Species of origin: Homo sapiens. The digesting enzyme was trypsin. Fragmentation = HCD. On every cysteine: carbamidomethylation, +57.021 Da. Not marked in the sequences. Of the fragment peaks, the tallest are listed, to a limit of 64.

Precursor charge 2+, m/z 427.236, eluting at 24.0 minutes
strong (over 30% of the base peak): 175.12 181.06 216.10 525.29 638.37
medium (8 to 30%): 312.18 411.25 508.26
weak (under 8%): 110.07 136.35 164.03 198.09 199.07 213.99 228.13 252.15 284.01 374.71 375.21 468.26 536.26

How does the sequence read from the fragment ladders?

The precursor sits at m/z 427.236 with charge 2+, so the neutral mass is 852.457 Da.

y ladder (C-terminus first), start = water + proton (19.018):
y1 175.12: +156.10 = R
y2 312.18: +137.06 = H
y3 411.25: +99.07 = V
y4 525.29: +114.04 = N
y5 638.37: +113.08 = L/I
MH+ minus the last y ion: 215.09 = perhaps N + T, or Q + S (order unknown)

Reading, N- to C-terminus: [gap 215.09]LNVHR (unresolved stretches are given as masses). I and L are not distinguished.

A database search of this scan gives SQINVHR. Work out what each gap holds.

215.09 = SQ (calculated 215.091)
Its calculated mass is 852.457 Da, and the precursor gives 852.457.

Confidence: 99%
Assignments: y1 +R = 175.12, y2 +H = 312.18, y3 +V = 411.25, y4 +N = 525.29, y5 +I = 638.37, b2 +SQ = 216.10, y4-NH3 = 508.26, y6-NH3++ = 375.21, b2-H2O = 198.09, b2-NH3 = 199.07, int. IN = 228.13, imm H = 110.07